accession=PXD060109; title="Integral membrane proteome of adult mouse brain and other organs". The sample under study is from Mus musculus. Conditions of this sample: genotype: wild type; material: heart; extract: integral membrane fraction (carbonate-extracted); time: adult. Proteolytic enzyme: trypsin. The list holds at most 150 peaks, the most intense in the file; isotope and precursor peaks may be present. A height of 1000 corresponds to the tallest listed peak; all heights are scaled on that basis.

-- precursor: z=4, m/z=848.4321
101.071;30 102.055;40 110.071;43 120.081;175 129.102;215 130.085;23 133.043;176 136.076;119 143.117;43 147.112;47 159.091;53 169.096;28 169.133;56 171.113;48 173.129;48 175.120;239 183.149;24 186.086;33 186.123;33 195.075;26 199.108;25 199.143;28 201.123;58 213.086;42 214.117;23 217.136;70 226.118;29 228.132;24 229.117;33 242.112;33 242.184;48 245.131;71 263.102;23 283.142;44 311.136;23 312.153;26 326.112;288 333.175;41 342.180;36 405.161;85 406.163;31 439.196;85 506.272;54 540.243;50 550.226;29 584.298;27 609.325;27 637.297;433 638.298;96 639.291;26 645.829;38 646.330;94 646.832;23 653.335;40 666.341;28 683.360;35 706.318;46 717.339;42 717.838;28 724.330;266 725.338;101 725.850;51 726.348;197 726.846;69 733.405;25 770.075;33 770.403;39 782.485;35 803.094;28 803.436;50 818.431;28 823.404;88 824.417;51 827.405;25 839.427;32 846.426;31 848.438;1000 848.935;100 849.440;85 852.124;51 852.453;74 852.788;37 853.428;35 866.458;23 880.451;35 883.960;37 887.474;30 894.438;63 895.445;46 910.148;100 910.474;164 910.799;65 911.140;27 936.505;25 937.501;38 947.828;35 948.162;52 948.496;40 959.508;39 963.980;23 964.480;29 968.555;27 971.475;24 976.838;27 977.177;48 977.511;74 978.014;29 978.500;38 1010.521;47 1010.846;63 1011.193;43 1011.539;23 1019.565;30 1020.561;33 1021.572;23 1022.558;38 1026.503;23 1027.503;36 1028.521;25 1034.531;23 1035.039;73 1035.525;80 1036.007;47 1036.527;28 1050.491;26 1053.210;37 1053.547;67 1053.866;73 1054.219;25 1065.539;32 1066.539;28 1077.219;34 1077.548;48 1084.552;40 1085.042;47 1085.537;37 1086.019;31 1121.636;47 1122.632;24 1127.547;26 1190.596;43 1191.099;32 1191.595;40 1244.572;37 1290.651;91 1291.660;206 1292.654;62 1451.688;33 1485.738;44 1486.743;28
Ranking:
- LKPPFPADVGVFGC(cam)PTTVANVETVAVSPTIC(triox)R [tentative]
Assignments: immonium E 102.055, immonium F 120.081, immonium C(cam) 133.043, y1 175.120, b2 242.184, y2 326.112, internal PPF 342.180, y3 439.196, y4 540.243, internal PTTVAN 584.298, y5 637.297, y5 isotope 638.298, y6-H2O 706.318, y6 724.330, y6 isotope 725.338, y7 823.404, b17-H2O^2+ 883.960, y8 894.438, y8 isotope 895.445, b10 1022.558, b20-NH3^2+ 1026.503, b20^2+ 1035.039, b21^2+ 1084.552, b11 1121.636, b11 isotope 1122.632, b23-H2O^2+ 1190.596, b23-H2O^2+ isotope 1191.099, b23-H2O^2+ 2nd isotope 1191.595, b14 1485.738, b14 isotope 1486.743